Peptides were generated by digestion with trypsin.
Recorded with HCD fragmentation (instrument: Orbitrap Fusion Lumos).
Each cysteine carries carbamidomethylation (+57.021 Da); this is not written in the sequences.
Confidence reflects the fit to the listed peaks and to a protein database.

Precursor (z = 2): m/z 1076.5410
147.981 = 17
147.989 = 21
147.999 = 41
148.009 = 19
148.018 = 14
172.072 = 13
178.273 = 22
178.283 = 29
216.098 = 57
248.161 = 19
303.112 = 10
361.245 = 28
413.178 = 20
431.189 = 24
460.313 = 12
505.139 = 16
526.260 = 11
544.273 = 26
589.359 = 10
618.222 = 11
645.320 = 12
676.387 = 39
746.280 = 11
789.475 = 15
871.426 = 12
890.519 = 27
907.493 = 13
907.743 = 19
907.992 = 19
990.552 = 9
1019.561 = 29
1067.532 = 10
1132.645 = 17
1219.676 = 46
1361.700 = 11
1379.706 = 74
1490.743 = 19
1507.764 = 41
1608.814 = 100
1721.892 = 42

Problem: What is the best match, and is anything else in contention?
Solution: NTSQLTQCSLETLSEVLTK
Reliability: very high, 99%
Alternative assignments: -

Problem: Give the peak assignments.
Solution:
* 248.16 = y2
* 361.25 = y3
* 460.31 = y4
* 589.36 = y5
* 676.39 = y6
* 789.48 = y7
* 890.52 = y8
* 1019.56 = y9
* 1132.65 = y10
* 1219.68 = y11
* 1379.71 = y12
* 1507.76 = y13
* 1608.81 = y14
* 1721.89 = y15
* 216.10 = b2
* 431.19 = b4
* 544.27 = b5
* 645.32 = b6
* 1361.70 = y12-H2O
* 1490.74 = y13-NH3
* 413.18 = b4-H2O
* 526.26 = b5-H2O
* 1067.53 = prec-H2O^2